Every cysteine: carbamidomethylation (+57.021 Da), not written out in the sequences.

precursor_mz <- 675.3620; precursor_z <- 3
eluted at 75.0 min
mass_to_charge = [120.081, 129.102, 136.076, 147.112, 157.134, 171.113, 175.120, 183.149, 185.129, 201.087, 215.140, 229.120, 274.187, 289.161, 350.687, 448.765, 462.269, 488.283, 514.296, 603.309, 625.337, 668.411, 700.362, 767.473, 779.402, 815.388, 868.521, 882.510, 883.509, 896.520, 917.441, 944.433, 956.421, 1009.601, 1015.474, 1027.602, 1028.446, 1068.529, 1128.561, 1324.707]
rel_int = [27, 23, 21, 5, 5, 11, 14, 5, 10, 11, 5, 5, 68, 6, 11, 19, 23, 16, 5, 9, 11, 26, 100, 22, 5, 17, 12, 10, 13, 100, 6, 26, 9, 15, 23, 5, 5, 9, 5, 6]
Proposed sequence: TIRPSLVELAEDPDVDVR
Match probability: 0.99
Molecular formula: C87H146N24O31; Share of listed intensity explained: 72%; Backbone bonds with an ion: 12 of 17; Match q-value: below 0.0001; Observed mass: 2023.064 Da
Annotated peaks: {"internal LA-CO": 157.134, "y1": 175.120, "internal LA": 185.129, "internal AE": 201.087, "b2": 215.140, "internal VE": 229.120, "y2": 274.187, "y6^2+": 350.687, "b8^2+": 448.765, "y4": 488.283, "y5": 603.309, "b6": 668.411, "y6": 700.362, "b7": 767.473, "y7": 815.388, "a8": 868.521, "b8": 896.520, "y8": 944.433, "b9": 1009.601, "y9": 1015.474, "y10": 1128.561, "b12": 1324.707}

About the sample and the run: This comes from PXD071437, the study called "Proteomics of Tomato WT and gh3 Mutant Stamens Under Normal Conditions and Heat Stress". Biological source: Solanum lycopersicum. Proteins were cut into peptides with trypsin. Instrument: Q Exactive.